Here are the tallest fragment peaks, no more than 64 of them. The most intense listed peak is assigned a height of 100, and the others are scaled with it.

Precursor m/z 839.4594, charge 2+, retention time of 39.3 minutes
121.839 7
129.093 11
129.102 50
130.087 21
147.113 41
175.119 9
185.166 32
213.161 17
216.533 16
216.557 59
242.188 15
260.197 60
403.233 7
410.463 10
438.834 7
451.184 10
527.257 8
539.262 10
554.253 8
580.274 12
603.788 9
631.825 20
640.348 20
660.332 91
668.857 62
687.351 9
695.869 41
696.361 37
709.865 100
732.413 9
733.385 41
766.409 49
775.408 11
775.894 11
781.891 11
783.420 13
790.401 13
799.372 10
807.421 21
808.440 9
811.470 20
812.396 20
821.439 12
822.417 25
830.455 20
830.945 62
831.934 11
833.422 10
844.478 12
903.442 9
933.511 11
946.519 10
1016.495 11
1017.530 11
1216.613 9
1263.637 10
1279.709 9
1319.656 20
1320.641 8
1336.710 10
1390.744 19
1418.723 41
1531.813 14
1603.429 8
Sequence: LVEGPHVREMNGVLK (near certain, 99%)
Precursor mass error: +0.6 ppm | Explained intensity: 60% | Bonds covered: 9 of 14 | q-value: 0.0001 | Protein: Malonyl-CoA decarboxylase, mitochondrial (Mlycd, Q99J39)
Assignments:
147.113 → y1 +K
260.197 → y2 +L
790.401 → y7
946.519 → y8 +R
1279.709 → y11 +PHV
640.348 → y11^2
1336.710 → y12 +G
668.857 → y12^2
733.385 → y13^2 +E
213.161 → b2 +LV
732.413 → b7
631.825 → b11^2
1319.656 → b12 +G
660.332 → b12^2
1418.723 → b13 +V
709.865 → b13^2
1531.813 → b14 +L
766.409 → b14^2
129.102 → y1-H2O
130.087 → y1-NH3
242.188 → y2-H2O
185.166 → a2
830.455 → precursor-H2O^2
830.945 → precursor-NH3^2

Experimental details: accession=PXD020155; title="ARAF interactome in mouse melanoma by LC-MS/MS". Origin (species): Mus musculus. Recorded for this sample: strain: NRAS-mutated mouse melanoma cells; material: cultured melanoma cells; medium: HAM F-12 with 10% fetal bovine serum; extract: anti-ARAF immunoprecipitation, on-bead tryptic digest. Peptides were generated by digestion with trypsin. The mass spectrometer used was Q Exactive HF-X, with HCD as the fragmentation method.